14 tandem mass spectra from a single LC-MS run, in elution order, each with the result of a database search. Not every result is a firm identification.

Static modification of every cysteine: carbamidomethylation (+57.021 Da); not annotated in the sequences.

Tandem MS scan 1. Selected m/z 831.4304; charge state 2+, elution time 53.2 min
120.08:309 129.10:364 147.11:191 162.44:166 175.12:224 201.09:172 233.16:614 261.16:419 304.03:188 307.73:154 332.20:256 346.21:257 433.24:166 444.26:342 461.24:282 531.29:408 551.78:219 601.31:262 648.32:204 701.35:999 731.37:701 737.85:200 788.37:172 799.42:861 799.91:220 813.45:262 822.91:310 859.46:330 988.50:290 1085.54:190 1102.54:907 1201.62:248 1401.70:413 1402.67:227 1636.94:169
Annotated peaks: none
Matches: no confident match
Measured neutral mass: 1660.846 Da

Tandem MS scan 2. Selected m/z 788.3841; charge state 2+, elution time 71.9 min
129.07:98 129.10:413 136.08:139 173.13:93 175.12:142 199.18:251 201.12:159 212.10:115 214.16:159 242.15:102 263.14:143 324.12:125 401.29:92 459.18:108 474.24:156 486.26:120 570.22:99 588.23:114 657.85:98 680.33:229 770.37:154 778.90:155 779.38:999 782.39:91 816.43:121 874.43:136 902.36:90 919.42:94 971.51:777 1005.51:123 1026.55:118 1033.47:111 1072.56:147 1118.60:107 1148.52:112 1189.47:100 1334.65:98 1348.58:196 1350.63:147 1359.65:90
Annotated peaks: y1 +R = 175.12, y8 = 919.42, y9 +N = 1033.47, y10 +D = 1148.52, y12 +EA = 1348.58, a2 = 199.18
Matches: {"IIEADNGDAWVESR as its M+1 isotope": "70%", "none of these": "30%"}
Measured neutral mass: 1574.754 Da (M+1 peak)

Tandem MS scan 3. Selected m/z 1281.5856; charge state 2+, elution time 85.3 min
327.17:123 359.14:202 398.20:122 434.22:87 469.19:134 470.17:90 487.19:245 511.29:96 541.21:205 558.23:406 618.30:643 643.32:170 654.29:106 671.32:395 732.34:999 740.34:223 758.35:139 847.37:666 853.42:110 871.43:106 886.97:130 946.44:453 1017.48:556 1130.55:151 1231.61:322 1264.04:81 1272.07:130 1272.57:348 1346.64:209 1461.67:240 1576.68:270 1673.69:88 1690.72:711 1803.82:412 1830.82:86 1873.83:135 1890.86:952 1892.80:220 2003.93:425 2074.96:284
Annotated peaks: y3 +CVR = 434.22, y5 +PS = 618.30, y6 +N = 732.34, y7 +D = 847.37, y8 +V = 946.44, y9 +A = 1017.48, y10 +L = 1130.55, y11 +T = 1231.61, y12 +D = 1346.64, y13 +D = 1461.67, y14 +D = 1576.68, y15 +N = 1690.72, y16 +L = 1803.82, y17 +S = 1890.86, y18 +L = 2003.93, y19 +A = 2074.96, b3 +CPT = 359.14, b4 +Q = 487.19, b5 +A = 558.23, b6 +L = 671.32, b7 +S = 758.35, b8 +L = 871.43, y15-NH3 = 1673.69, y17-NH3 = 1873.83, b4-H2O = 469.19, b4-NH3 = 470.17, b5-NH3 = 541.21, b6-NH3 = 654.29, b7-H2O = 740.34, b8-H2O = 853.42, a6 = 643.32, prec-H2O(2+) = 1272.07, prec-NH3(2+) = 1272.57, PTQ internal = 327.17, PTQA internal = 398.20, PTQAL internal = 511.29
Matches: {"CPTQALSLNDDDTLAVDNPSCVR as its M+1 isotope": "99%"}
Backbone bonds with an ion: 17 of 22; Protein match: Dissimilatory-type sulfite reductase subunit alpha (dsrA, A0A944MBN9); Measured neutral mass: 2561.157 Da (M+1 peak); Order not fixed by the main ion series: C1-T3, P19-S20, C21-R23

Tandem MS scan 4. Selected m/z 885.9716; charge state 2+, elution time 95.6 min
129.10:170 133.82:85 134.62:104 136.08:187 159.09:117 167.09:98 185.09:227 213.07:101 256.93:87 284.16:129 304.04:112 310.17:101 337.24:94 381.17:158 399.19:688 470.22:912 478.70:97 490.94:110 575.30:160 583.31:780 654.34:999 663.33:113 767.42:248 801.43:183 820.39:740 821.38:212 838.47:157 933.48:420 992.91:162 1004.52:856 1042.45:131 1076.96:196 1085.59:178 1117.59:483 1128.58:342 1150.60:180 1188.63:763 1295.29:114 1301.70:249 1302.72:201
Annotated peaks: y2 +YK = 310.17, y5 +HGA = 575.30, y8 +GTS = 820.39, y9 +I = 933.48, y10 +A = 1004.52, y11 +I = 1117.59, y12 +A = 1188.63, y13 +L = 1301.70, b2 +[Delta:H(2)C(2)]-TG = 185.09, b3 +V = 284.16, b4 +D = 399.19, b5 +A = 470.22, b6 +L = 583.31, b7 +A = 654.34, b8 +I = 767.42, b9 +A = 838.47, y1-H2O = 129.10, b4-H2O = 381.17, Y immonium = 136.08
Matches: {"[Delta:H(2)C(2)]-TGVDALAIAIGTSHGAYK": "85%", "none of these": "15%"}
Error: -1.4 ppm; Backbone bonds with an ion: 11 of 17; Protein match: Fructose-1,6-bisphosphate aldolase (fba, A0A9E4TUJ5); Measured neutral mass: 1769.929 Da; Order not fixed by the main ion series: T1-G2, G11-S13, H14-A16, Y17-K18

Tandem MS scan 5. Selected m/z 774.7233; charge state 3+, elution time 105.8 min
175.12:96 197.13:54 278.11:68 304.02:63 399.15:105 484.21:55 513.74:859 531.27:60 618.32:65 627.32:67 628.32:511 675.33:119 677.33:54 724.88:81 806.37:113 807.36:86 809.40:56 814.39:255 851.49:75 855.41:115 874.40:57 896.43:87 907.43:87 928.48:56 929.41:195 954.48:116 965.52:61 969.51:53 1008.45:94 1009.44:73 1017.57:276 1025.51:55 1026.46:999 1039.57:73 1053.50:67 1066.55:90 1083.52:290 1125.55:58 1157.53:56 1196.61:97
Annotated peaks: y1 +R = 175.12, y4 +PVC = 531.27, y5 +P = 628.32, y7 +GE = 814.39, y8 +N[Deamidated] = 929.41, y9 +P = 1026.46, y9(2+) = 513.74, y10 +V = 1125.55, b7 = 627.32, b9 +DL = 855.41, b10 +V = 954.48, b11 +E = 1083.52, b12 +I = 1196.61, y9-H2O = 1008.45, y9-NH3 = 1009.44, y12-H2O(2+) = 675.33, VP internal = 197.13, PN[Deamidated]GE internal = 399.15
Matches: {"AAQDAGLDLVEIVPN[Deamidated]GEPPVCR as its M+1 isotope": "90%"}
Backbone bonds with an ion: 11 of 21; Protein match: Translation initiation factor IF-3 (infC, A0A9E4P0H8); Measured neutral mass: 2321.148 Da (M+1 peak); Order not fixed by the main ion series: A1-L7, D8-L9, G16-E17, P19-C21

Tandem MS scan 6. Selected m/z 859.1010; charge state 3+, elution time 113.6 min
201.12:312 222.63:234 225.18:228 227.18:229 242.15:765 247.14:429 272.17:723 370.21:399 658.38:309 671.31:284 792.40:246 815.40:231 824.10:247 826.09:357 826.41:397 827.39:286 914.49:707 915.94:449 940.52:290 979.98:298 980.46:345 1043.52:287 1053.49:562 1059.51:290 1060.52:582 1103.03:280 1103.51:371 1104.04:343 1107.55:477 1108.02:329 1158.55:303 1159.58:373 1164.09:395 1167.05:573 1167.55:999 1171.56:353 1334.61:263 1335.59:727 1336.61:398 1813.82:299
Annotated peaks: y6 = 792.40, y14(2+) = 915.94, y15(2+) +Q = 979.98, y16(2+) +F = 1053.49, y17(2+) +V = 1103.03, y18(2+) +Q = 1167.05, b2 +IQ = 242.15, b3 +Q = 370.21, y14-NH3 = 1813.82, y18-NH3(2+) = 1158.55, y18(2+) 13C = 1167.55
Matches: {"IQQVFQWTTTEEYKELNFNR as its M+1 isotope": "90%"}
Backbone bonds with an ion: 6 of 19; Protein match: Nitrogenase molybdenum-iron protein beta chain (nifK, A0A9E4K9T4); Measured neutral mass: 2574.281 Da (M+1 peak); Order not fixed by the main ion series: I1-Q2, W7-K14, E15-R20

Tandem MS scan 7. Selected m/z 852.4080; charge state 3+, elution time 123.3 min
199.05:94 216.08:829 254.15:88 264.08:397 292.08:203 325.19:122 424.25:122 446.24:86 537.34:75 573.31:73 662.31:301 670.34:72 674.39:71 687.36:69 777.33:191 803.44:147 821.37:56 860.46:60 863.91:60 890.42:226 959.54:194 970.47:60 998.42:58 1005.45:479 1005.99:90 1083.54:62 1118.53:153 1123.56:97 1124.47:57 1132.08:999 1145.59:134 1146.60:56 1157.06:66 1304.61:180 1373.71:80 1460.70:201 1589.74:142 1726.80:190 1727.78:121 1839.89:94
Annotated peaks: y4 = 446.24, y6 +SE = 662.31, y7 +D = 777.33, y8 +L = 890.42, y9 +D = 1005.45, y10 +I = 1118.53, y11 +W = 1304.61, y13 +GV = 1460.70, y14 +E = 1589.74, y15 +H = 1726.80, y15(2+) = 863.91, y16 +L = 1839.89, y20(2+) = 1083.54, y21(2+) +P = 1132.08, b2 +CM = 292.08, y21-NH3(2+) = 1123.56, a2 = 264.08, PGV internal = 254.15, PGVA internal = 325.19, PGVAV internal = 424.25, PGVAVL internal = 537.34
Matches: {"CMPGVAVLHEGVWIDLDSEGVDR as its M+1 isotope": "99%"}
Backbone bonds with an ion: 13 of 22; Protein match: Molybdopterin-dependent oxidoreductase (JAZ07_09075, A0A9E4P588); Measured neutral mass: 2554.202 Da (M+1 peak); Order not fixed by the main ion series: C1-M2, G4-V7, G11-V12, S18-E19, G20-R23

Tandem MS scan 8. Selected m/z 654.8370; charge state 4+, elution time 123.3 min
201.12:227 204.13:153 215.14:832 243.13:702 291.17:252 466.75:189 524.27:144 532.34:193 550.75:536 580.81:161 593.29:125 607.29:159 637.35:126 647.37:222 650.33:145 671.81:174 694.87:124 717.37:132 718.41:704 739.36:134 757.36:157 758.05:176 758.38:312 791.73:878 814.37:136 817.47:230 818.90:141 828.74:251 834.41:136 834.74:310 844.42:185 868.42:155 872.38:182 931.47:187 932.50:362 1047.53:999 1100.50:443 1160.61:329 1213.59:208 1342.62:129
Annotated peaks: y2 +GK = 204.13, y3 +S = 291.17, y5 +KI = 532.34, y6 +D = 647.37, y7 +A = 718.41, y8 +V = 817.47, y9 +D = 932.50, y9(2+) = 466.75, y10 +D = 1047.53, y10(2+) = 524.27, y11 +L = 1160.61, y11(2+) = 580.81, y12(2+) +L = 637.35, y13(2+) +D = 694.87, y21(3+) = 758.05, y22(3+) +T = 791.73, y23(3+) +E = 834.74, b2 +IE = 243.13, b12 = 1342.62, b12(2+) = 671.81, a2 = 215.14, prec-NH3(4+) = 650.33, IS internal = 201.12, y21(3+) 13C = 758.38
Matches: {"IETGQGRQEDLDLLDDVADKISGK as its M+1 isotope": "99%"}
Backbone bonds with an ion: 14 of 23; Protein match: NADH-quinone oxidoreductase subunit F (nuoF, A0A944QU64); Measured neutral mass: 2615.319 Da (M+1 peak); Order not fixed by the main ion series: G4-L11, K20-I21, G23-K24

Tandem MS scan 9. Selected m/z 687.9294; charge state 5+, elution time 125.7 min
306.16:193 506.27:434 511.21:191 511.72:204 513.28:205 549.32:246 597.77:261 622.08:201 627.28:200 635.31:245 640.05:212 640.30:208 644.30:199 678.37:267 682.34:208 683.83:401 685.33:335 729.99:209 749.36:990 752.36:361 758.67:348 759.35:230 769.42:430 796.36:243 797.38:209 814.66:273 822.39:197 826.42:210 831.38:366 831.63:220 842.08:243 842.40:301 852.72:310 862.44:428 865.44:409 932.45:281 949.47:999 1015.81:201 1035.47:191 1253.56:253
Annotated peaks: y2 +MR = 306.16, y4 +TV = 506.27, y5 +E = 635.31, y6 +N = 749.36, y7 +L = 862.44, y8 +S = 949.47, b12(2+) = 683.83, b20(3+) = 796.36, y8-NH3 = 932.45
Matches: {"LSDALHKLEDEDPCFHVEHNVSLNETVMR as its M+1 isotope": "65%", "LSDALHKLEDEDPCFHVEHN[Deamidated]VSLNETVMR": "20%"}
The 1 Da shift has two readings: isotope or deamidation.
Measured neutral mass: 3434.611 Da (M+1 peak)

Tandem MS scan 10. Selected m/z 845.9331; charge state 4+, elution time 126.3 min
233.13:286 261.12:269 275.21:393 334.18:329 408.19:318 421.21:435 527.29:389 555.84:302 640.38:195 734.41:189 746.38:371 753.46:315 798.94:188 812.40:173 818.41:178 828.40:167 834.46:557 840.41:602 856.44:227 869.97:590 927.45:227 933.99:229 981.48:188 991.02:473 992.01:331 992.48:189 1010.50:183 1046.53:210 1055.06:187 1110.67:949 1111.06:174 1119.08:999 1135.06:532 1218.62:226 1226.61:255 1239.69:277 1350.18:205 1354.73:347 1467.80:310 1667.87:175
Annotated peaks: y2 +KK = 275.21, y4 +HD = 527.29, y5 +L = 640.38, y6 +L = 753.46, y9 +PFI = 1110.67, y9(2+) = 555.84, y10 +E = 1239.69, y11 +D = 1354.73, y12 +L = 1467.80, y12(2+) = 734.41, y13(2+) +E = 798.94, y14 +A = 1667.87, y14(2+) = 834.46, y15(2+) +A = 869.97, y16(2+) +Q = 933.99, y17(2+) +N = 991.02, y18(2+) +Q = 1055.06, y19(2+) +Q = 1119.08, y19(3+) = 746.38, y21(2+) +TN = 1226.61, b3 +GYL = 334.18, b4 +S = 421.21, b7 +PYF = 828.40, b8 +V = 927.45, y18-NH3(2+) = 1046.53, b9-H2O = 1010.50, PY-CO internal = 233.13, PY internal = 261.12, PYF internal = 408.19
Matches: {"GYLSPYFVTNQQNQAAELDEPFILLHDKK as its M+2 isotope": "95%"}
Backbone bonds with an ion: 19 of 28; Protein match: 60 kDa chaperonin (groL, A0A9E4N4F0); Measured neutral mass: 3379.703 Da (M+2 peak); Order not fixed by the main ion series: G1-L3, P5-F7, T9-N10, P21-I23, H26-D27

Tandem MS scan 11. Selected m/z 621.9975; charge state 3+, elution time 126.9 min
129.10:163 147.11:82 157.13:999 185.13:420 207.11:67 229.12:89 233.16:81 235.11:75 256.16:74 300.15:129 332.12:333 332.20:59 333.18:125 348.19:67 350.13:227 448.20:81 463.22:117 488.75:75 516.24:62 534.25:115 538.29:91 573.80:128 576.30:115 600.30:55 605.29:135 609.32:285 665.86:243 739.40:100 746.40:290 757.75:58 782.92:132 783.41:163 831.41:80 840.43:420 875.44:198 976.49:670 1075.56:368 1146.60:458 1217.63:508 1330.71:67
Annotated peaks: none
Matches: unidentified
Measured neutral mass: 1862.971 Da

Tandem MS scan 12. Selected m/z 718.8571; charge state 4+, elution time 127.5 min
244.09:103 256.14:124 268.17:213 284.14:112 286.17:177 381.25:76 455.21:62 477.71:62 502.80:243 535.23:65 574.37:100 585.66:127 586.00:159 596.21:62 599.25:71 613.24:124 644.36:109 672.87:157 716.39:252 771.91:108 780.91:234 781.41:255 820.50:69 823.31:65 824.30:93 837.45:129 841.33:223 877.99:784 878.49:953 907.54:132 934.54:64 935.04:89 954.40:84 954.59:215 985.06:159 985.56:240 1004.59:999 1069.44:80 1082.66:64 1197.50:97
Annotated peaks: y5 = 574.37, y7 +FV = 820.50, y8 +S = 907.54, y9 +P = 1004.59, y9(2+) = 502.80, y11(2+) +PW = 644.36, y12(2+) +G = 672.87, y13(2+) +S = 716.39, y14(2+) +E = 780.91, y15(2+) +L = 837.45, b5 = 613.24, b7 +PM = 841.33, b8(2+) +L = 477.71, b9 +D = 1069.44, b9(2+) = 535.23, b10 +Q = 1197.50, b10(2+) = 599.25, y14-H2O(2+) = 771.91, b5-NH3 = 596.21, b7-NH3 = 824.30, DQ internal = 244.09, PW-CO internal = 256.14, PW internal = 284.14, y14(2+) 13C = 781.41
Matches: {"QMHDTPMLDQLESGPWPSFVTGLKR as its M+2 isotope": "99%"}
Backbone bonds with an ion: 13 of 24; Measured neutral mass: 2871.399 Da (M+2 peak); Order not fixed by the main ion series: Q1-T5, P6-M7, P15-W16, F19-V20, T21-R25

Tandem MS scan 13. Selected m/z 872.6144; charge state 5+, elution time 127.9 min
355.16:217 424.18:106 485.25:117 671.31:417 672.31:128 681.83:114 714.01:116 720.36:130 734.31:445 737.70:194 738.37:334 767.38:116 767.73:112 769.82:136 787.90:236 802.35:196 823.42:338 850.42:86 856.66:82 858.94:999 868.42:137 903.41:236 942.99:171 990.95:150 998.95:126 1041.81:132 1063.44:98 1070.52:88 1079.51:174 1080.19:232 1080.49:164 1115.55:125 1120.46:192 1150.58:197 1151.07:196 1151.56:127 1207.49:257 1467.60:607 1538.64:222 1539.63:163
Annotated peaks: y3 +YFR = 485.25, y5 +GE = 671.31, y6 +M = 802.35, y7 +T = 903.41, y8 +C = 1063.44, y9 +G = 1120.46, y10 +S = 1207.49, y12 +PY = 1467.60, y12(2+) = 734.31, y13 +A = 1538.64, y13(2+) = 769.82, b12(2+) = 681.83, b13(2+) +I = 738.37, b14(2+) +V = 787.90, b15(2+) +A = 823.42, b16(2+) +A = 858.94, b18(2+) +PA = 942.99, b23(2+) = 1150.58, b23(3+) = 767.38, b16-NH3(2+) = 850.42, b21-H2O(2+) = 1070.52, PAAD internal = 355.16
Matches: {"KLEEHGAMDHTIIVAAPAADSAAMQFIAPYSGCTMGEYFR as its M+2 isotope": "90%"}
Backbone bonds with an ion: 16 of 39; Protein match: ATP synthase subunit alpha (atpA, A0A9E4U4D2); Measured neutral mass: 4358.036 Da (M+2 peak); Order not fixed by the main ion series: K1-I12, P17-A18, A19-A23, M24-I27, P29-Y30, G36-E37, Y38-R40

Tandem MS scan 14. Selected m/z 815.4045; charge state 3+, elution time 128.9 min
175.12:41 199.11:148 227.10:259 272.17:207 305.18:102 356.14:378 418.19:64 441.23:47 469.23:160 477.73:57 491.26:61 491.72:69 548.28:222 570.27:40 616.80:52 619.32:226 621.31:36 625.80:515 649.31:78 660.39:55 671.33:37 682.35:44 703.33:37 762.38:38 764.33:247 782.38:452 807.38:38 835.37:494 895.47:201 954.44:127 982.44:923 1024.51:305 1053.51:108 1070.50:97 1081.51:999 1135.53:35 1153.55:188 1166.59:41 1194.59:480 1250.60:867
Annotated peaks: y3 +SAK = 305.18, y4 +W = 491.26, y5 +G = 548.28, y6 +A = 619.32, y7 +Y = 782.38, y8 +I = 895.47, y9 +E = 1024.51, y10 +E = 1153.55, y11 +P = 1250.60, y11(2+) = 625.80, y12(2+) +I = 682.35, b5 = 649.31, b6 +D = 764.33, b7 +A = 835.37, b7(2+) = 418.19, b8 +F = 982.44, b8(2+) = 491.72, b9 +V = 1081.51, b10 +I = 1194.59, y10-H2O = 1135.53, y11-H2O(2+) = 616.80, a5 = 621.31, a7 = 807.38, a8 = 954.44, a9 = 1053.51, a10 = 1166.59, PE-CO internal = 199.11, PE internal = 227.10, PEE internal = 356.14, IPEE internal = 469.23, PEEIYA internal = 703.33
Matches: {"[Delta:H(2)C(2)]-LGWEHDAFVIPEEIYAGWSAK": "85%", "none of these": "15%"}
Error: +2.8 ppm; Backbone bonds with an ion: 14 of 20; Protein match: Transketolase (tkt, A0A9E4N6I2); Measured neutral mass: 2443.192 Da; Order not fixed by the main ion series: L1-H5, S19-K21

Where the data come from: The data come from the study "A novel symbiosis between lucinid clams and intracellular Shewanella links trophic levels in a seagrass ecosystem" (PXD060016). Experimental condition: organism: Loripes orbiculatus with symbionts (Candidatus Thiodiazotropha taylori, Shewanella sp.); material: gill tissue; setting: intertidal seagrass sediment. Protease: trypsin. Fragmentation: HCD; instrument: Q Exactive HF.